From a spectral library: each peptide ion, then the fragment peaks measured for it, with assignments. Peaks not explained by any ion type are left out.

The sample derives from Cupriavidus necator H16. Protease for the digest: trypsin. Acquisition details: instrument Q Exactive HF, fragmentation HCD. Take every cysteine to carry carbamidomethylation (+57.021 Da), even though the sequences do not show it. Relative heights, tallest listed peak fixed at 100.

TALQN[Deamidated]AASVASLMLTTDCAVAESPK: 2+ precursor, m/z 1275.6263
picco 242.150 int. 24.28 internal LQ
picco 244.166 int. 17.19 y2
picco 286.176 int. 18.90 b3
picco 313.187 int. 5.04 y3-H2O
picco 315.130 int. 8.16 internal QN[Deamidated]A
picco 331.198 int. 26.88 y3
picco 357.178 int. 5.46 internal LQN[Deamidated]
picco 386.167 int. 7.40 internal QN[Deamidated]AA
picco 414.234 int. 16.38 b4
picco 428.214 int. 6.97 internal ALQN[Deamidated]
picco 460.240 int. 10.50 y4
picco 529.260 int. 5.22 b5
picco 531.278 int. 38.26 y5
picco 582.286 int. 8.34 b6-H2O
picco 600.297 int. 16.56 b6
picco 630.348 int. 13.44 y6
picco 653.324 int. 8.52 b7-H2O
picco 671.335 int. 15.88 b7
picco 701.384 int. 8.83 y7
picco 740.357 int. 7.39 b8-H2O
picco 758.369 int. 7.71 b8
picco 839.427 int. 11.98 b9-H2O
picco 857.437 int. 9.03 b9
picco 861.413 int. 26.86 y8
picco 910.462 int. 6.17 b10-H2O
picco 928.475 int. 7.43 b10
picco 976.441 int. 18.64 y9
picco 997.493 int. 5.24 b11-H2O
picco 1077.487 int. 39.06 y10
picco 1110.585 int. 6.33 b12-H2O
picco 1124.041 int. 4.94 y22-H2O++
picco 1133.040 int. 7.49 y22++
picco 1178.536 int. 69.24 y11
picco 1259.631 int. 4.74 b13
picco 1291.620 int. 56.59 y12
picco 1422.661 int. 74.56 y13
picco 1535.745 int. 30.86 y14
picco 1622.777 int. 66.02 y15
picco 1675.804 int. 6.65 y16-H2O
picco 1693.815 int. 100.00 y16
picco 1792.885 int. 33.25 y17
picco 1879.916 int. 50.54 y18
picco 1950.953 int. 40.01 y19
picco 2021.989 int. 9.01 y20
picco 2137.019 int. 28.88 y21
Confidence: 0.99